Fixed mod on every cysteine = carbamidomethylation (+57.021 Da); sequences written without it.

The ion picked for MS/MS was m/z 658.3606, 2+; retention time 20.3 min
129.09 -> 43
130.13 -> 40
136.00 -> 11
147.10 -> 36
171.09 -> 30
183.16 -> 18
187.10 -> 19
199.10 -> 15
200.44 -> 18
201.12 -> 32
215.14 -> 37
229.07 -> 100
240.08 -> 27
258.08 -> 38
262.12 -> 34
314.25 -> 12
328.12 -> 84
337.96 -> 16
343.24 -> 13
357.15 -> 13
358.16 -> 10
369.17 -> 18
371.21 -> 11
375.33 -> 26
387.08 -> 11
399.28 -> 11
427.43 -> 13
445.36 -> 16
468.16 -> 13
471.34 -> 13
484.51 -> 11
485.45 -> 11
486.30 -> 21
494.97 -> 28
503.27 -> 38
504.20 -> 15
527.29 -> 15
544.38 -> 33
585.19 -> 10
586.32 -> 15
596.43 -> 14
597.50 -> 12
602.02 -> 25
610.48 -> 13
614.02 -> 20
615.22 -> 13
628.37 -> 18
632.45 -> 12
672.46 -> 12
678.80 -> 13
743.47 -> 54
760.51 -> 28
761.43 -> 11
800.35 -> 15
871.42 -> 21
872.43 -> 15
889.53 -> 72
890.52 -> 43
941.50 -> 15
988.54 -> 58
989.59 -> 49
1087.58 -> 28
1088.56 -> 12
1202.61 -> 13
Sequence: LN[Deamidated]VVEQEKIDK (99%)
Molecular formula: C57H98N14O21
Explained intensity: 56%
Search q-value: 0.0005
Source protein: phosphopyruvate hydratase (ENO1, A0A0B8RSY9)
Neutral mass: 1314.707 Da
Order taken from the database: none
Marked peaks:
147.10: y1
262.12: y2
375.33: y3
503.27: y4
632.45: y5
760.51: y6
889.53: y7
445.36: y7++
988.54: y8
494.97: y8++
1087.58: y9
544.38: y9++
1202.61: y10
602.02: y10++
229.07: b2
328.12: b3
941.50: b8
471.34: b8++
129.09: y1-H2O
486.30: y4-NH3
871.42: y7-H2O
201.12: a2
399.28: a4
504.20: y4 M+1
761.43: y6 M+1
890.52: y7 M+1
1088.56: y9 M+1

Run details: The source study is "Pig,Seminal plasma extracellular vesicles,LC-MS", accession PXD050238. Organism: Sus scrofa domesticus. Digested with trypsin. Fragmentation: HCD; instrument: Orbitrap Fusion. Fragment tolerance: 0.5 m/z.